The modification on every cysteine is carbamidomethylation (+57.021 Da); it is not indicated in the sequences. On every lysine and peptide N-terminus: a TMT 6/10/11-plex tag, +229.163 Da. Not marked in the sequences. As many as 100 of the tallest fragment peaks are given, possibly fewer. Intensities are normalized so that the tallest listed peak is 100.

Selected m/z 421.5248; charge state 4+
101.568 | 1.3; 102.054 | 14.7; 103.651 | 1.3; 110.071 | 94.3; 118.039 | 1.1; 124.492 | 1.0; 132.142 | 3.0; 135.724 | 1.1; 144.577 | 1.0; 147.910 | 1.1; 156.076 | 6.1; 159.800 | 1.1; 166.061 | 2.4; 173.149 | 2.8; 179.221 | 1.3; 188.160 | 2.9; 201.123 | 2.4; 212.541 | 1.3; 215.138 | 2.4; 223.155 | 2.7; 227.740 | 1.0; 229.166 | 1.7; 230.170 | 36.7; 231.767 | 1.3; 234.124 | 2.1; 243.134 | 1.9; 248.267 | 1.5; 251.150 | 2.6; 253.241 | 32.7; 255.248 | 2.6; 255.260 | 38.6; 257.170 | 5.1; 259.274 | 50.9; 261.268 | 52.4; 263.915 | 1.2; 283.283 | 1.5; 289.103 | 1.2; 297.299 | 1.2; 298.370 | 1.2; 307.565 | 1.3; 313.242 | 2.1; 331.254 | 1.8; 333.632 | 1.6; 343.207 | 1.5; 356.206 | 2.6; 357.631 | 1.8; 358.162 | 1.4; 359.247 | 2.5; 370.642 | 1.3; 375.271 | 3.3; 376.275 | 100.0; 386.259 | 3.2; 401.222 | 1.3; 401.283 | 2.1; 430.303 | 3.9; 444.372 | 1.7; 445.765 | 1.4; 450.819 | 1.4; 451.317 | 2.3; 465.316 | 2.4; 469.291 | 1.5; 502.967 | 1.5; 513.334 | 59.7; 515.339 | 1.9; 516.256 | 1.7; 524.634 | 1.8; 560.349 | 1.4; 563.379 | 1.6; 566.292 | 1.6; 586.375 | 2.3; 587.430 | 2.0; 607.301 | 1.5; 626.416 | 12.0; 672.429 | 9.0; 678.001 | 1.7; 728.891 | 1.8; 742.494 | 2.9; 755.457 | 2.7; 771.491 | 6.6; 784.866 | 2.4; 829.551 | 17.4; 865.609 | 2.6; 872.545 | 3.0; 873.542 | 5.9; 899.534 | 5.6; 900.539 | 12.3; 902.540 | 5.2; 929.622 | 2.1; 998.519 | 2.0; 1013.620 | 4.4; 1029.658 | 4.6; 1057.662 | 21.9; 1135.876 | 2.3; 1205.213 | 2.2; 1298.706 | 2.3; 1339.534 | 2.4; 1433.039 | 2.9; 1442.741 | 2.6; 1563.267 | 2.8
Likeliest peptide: KIEVELHK
Est. probability: 99%
Runners-up: none
Modifications: only the fixed ones
Elemental formula: C69[13C]12H138N15[15N]3O19
Calculated monoisotopic mass: 1682.0699 Da
Mass error: +0.1 ppm
Matched intensity: 51%
Bonds covered: 6 of 7
Taxon: Mytilus galloprovincialis
Order taken from the database: I2-E3
Annotated peaks:
102.054 imm E
110.071 imm H
215.138 internal IE-CO
223.155 internal LH-CO
230.170 tag ion
243.134 internal IE
251.150 internal LH
257.170 y2²⁺
358.162 internal EVE
359.247 y1-NH3
376.275 y1
513.334 y2
587.430 b1
626.416 y3
755.457 y4
829.551 b3
1057.662 b5

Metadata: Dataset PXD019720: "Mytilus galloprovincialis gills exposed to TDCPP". Material from Mytilus galloprovincialis was analysed. Recorded for this sample: run type: fraction series; material: gills; mixed conditions: control, solvent control (acetone) and TDCPP 10 µg/L at 7 and 28 days; extract: high pH reversed-phase peptide fraction; fraction: fraction 6. Digestion of the proteins employed trypsin. Recorded on LTQ Orbitrap Elite.